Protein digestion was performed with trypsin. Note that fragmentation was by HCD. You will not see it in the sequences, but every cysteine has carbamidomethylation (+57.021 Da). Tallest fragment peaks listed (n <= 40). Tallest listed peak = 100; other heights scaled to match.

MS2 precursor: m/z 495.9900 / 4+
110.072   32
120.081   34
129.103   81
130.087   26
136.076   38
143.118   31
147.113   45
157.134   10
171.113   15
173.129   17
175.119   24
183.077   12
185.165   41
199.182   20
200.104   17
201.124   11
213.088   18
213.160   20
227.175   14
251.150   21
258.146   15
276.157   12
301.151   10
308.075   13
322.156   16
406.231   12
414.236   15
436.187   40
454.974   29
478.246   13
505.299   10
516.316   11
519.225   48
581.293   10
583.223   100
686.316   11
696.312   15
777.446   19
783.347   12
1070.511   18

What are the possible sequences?
KGDIVARDEVDSLM(ox)CEK (confidence 0.99)

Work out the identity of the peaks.
y1-18 at 129.103, y1-17 at 130.087, y1 at 147.113, y2-18 at 258.146, y2 at 276.157, b3 at 301.151, b4 at 414.236, y3 at 436.187, y4-64 at 519.225, y4 at 583.223, y5 at 696.312, y6 at 783.347

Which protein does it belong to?
Serine/threonine-protein kinase N2 (PKN2, Q16513), residues 690 to 706.

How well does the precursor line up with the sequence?
Calculated m/z: 495.9896; error: +0.8 ppm.

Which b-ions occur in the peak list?
b3 and b4.

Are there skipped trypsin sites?
The number of missed sites is 2: after K1 and R7.